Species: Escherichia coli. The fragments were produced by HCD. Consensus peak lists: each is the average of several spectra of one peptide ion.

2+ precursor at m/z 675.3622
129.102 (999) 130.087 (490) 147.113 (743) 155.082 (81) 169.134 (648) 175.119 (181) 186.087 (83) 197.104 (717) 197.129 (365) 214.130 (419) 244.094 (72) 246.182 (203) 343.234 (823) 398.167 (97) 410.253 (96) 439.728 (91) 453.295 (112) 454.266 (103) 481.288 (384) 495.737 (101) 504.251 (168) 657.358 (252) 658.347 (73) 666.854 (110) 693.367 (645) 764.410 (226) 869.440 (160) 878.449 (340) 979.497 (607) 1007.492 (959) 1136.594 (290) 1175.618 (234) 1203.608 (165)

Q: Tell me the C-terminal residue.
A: Lysine (K)

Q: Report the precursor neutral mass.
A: 1348.710 Da; that is (m/z − 1.00728) times 2.

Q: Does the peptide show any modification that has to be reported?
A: None to report.

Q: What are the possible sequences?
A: GRPVAPDANEPVK (99%)

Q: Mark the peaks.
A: [(129.102, "y1-H2O+"), (130.087, "y1-NH3+"), (147.113, "y1+"), (169.134, "int(PV-CO)"), (186.087, "int(AN)"), (197.104, "b2-NH3+"), (197.129, "int(PV)"), (214.130, "b2+"), (244.094, "int(NE)"), (246.182, "y2+"), (343.234, "y3+"), (398.167, "int(PDAN)"), (410.253, "b4+"), (439.728, "b9++"), (453.295, "a5+"), (454.266, "y4-H2O+"), (481.288, "b5+"), (495.737, "b10-NH3++"), (504.251, "b10++"), (657.358, "y6+"), (666.854, "precursor-NH3++"), (693.367, "b7+"), (764.410, "b8+"), (869.440, "y8+"), (878.449, "b9+"), (979.497, "a10+"), (1007.492, "b10+"), (1136.594, "y11+"), (1175.618, "a12+"), (1203.608, "b12+")]

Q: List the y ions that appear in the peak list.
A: y1, y2, y3, y6, y8 and y11.

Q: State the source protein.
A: Lipoyl synthase (lipA, P60716), residues 106 to 118.